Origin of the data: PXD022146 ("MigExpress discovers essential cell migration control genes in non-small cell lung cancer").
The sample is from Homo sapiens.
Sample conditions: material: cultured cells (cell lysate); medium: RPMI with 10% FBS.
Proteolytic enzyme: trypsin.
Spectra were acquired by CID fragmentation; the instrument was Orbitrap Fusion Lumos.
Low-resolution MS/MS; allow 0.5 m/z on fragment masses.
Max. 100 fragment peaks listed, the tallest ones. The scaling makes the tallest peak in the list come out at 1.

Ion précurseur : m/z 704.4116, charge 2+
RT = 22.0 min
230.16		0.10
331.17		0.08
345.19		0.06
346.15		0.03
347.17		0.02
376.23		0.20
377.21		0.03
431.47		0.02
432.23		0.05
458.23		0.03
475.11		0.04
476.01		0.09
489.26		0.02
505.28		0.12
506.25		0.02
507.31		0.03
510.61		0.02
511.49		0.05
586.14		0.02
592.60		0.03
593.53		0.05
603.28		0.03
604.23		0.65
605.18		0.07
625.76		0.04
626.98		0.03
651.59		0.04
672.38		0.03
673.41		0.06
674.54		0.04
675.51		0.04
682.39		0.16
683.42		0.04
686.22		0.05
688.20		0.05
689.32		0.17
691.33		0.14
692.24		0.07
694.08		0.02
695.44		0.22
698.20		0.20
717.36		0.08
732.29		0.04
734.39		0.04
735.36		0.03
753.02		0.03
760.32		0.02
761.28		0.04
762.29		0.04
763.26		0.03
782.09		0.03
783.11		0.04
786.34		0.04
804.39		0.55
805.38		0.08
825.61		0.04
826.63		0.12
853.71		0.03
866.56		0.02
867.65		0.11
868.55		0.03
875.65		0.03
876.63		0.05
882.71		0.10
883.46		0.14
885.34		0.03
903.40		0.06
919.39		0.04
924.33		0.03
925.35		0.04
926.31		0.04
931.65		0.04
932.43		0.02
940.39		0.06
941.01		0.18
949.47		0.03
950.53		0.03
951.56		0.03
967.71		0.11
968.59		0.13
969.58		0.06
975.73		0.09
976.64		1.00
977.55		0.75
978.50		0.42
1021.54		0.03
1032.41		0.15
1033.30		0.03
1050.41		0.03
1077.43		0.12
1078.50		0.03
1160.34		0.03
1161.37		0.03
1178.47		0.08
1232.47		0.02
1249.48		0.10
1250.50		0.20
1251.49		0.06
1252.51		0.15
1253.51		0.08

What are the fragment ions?
376.23 → y(1) +K[TMT6plex]
505.28 → y(2) +E
691.33 → y(4) +SV
804.39 → y(5) +I
919.39 → y(6) +D
976.64 → y(7) +G
1077.43 → y(8) +T
331.17 → b(1) +[TMT6plex]-T
432.23 → b(2) +T
489.26 → b(3) +G
717.36 → b(5) +DI
903.40 → b(7) +SV
1032.41 → b(8) +E
673.41 → y(4)-18
885.34 → b(7)-18
689.32 → a(5)
604.23 → b(4) or y(3)
695.44 → precursor-18^2+
377.21 → y(1) isotope
506.25 → y(2) isotope
692.24 → y(4) isotope
805.38 → y(5) isotope
977.55 → y(7) isotope
1033.30 → b(8) isotope
1078.50 → y(8) isotope

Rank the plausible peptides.
[TMT6plex]-TTGDISVEK[TMT6plex], 99%

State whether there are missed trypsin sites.
Count: 0.

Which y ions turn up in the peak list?
y1, y2, y4, y5, y6, y7 and y8.

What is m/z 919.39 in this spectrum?
The annotation at m/z 919.39 is y(6), which stands for the last 6 residues (DISVEK), charge 1+.

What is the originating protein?
Serine/threonine-protein kinase N1 (PKN1, Q16512), residues 544 to 552.